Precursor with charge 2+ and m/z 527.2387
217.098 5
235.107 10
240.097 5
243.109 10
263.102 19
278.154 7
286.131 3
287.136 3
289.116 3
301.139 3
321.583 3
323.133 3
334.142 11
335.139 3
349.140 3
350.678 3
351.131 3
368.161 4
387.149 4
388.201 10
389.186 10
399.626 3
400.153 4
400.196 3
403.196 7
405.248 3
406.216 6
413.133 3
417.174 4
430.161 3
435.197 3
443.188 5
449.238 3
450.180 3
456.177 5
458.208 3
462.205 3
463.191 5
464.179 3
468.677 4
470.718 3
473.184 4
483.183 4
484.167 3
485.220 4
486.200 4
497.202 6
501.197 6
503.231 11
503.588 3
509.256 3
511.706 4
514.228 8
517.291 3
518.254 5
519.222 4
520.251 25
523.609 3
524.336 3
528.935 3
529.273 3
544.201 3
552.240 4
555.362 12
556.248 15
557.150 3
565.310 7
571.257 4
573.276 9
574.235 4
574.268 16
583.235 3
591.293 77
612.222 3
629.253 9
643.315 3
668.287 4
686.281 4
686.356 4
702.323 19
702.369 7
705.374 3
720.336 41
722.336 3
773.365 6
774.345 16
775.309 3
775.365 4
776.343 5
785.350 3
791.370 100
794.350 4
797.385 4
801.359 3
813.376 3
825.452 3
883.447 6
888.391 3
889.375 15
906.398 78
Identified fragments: 278.154 is y2; 406.216 is y3; 520.251 is y4; 591.293 is y5; 720.336 is y6; 791.370 is y7; 906.398 is y8; 263.102 is b2; 334.142 is b3; 463.191 is b4; 388.201 is y3-18; 389.186 is y3-17; 503.231 is y4-17; 574.268 is y5-17; 702.323 is y6-18; 773.365 is y7-18; 774.345 is y7-17; 888.391 is y8-18; 889.375 is y8-17; 235.107 is a2; 243.109 is internal-NQ; 387.149 is internal-DAEA; 443.188 is internal-EANQ
Suggested sequence: FDAEANQMK
Estimated probability: 99%
Next best: none
Mods: none
Chemical formula: C44H68N12O16S
Monoisotopic mass: 1052.4597 Da
Precursor error: +3.0 ppm
Share of listed intensity explained: 61%
Bond coverage: 7 of 8
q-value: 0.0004
Residues whose order the peaks leave open: M8-K9

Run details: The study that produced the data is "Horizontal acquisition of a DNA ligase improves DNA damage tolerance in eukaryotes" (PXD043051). Sample: Adineta vaga. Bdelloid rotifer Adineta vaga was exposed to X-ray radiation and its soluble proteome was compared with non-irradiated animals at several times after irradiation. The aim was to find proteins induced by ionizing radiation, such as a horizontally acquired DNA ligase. Recorded for this sample: material: whole animal soluble protein extract. Digestion: trypsin. Note that the instrument was timsTOF Pro.